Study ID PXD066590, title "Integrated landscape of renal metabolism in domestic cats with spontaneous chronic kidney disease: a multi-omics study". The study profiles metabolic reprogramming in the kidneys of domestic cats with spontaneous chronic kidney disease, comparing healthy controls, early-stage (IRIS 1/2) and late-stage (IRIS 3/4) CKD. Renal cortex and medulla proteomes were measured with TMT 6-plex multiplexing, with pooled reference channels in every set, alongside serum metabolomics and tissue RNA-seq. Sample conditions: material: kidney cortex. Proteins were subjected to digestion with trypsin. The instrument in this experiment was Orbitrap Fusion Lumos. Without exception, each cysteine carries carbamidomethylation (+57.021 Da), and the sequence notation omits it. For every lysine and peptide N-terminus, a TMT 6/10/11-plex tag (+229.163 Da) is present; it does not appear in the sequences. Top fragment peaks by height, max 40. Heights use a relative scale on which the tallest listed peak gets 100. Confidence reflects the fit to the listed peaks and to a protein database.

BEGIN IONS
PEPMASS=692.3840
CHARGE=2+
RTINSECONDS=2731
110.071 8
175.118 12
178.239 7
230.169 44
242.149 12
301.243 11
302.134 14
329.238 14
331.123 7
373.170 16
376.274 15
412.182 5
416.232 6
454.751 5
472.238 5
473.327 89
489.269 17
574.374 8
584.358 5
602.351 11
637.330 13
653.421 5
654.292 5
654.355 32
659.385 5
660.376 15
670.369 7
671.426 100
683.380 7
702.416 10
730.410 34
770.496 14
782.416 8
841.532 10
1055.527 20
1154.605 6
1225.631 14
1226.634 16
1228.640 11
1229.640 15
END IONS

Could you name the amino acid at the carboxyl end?
Arginine, R.

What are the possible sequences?
VCLQPPPTSR [0.99]

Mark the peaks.
175.118 is y(1); 230.169 is cleaved tag; 301.243 is a(1); 329.238 is b(1); 489.269 is b(2); 602.351 is b(3); 637.330 is y(6)-17; 654.355 is y(6); 683.380 is p-18^2; 702.416 is a(4); 730.410 is b(4); 782.416 is y(7); 1055.527 is y(9)